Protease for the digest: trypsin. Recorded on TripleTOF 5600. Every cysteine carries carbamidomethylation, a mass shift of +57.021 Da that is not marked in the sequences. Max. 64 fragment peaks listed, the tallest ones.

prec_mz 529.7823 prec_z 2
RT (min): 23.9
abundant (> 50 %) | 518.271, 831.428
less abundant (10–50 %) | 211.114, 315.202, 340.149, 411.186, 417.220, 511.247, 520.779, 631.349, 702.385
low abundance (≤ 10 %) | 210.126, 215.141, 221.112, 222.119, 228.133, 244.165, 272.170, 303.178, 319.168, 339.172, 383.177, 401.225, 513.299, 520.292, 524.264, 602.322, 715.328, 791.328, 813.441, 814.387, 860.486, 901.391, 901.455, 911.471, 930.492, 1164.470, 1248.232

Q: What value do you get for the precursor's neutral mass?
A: 1057.550 Da, found by subtracting 1.00728 from the m/z and multiplying the difference by 2.

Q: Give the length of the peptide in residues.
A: Residue count: 9.

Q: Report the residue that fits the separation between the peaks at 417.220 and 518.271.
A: The gap equals 101.051 and corresponds to threonine (T), which has a residue mass of 101.048.

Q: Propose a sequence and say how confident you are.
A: QVEALTNQR
Match confidence: confident
Lower-ranked matches: nothing close

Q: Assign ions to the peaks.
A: 210.126 -> b2-H2O, 228.133 -> b2, 303.178 -> y2, 339.172 -> b3-H2O, 340.149 -> b3-NH3, 411.186 -> b4-NH3, 417.220 -> y3, 518.271 -> y4, 520.779 -> parent-H2O 2+, 524.264 -> b5-NH3, 631.349 -> y5, 702.385 -> y6, 831.428 -> y7, 930.492 -> y8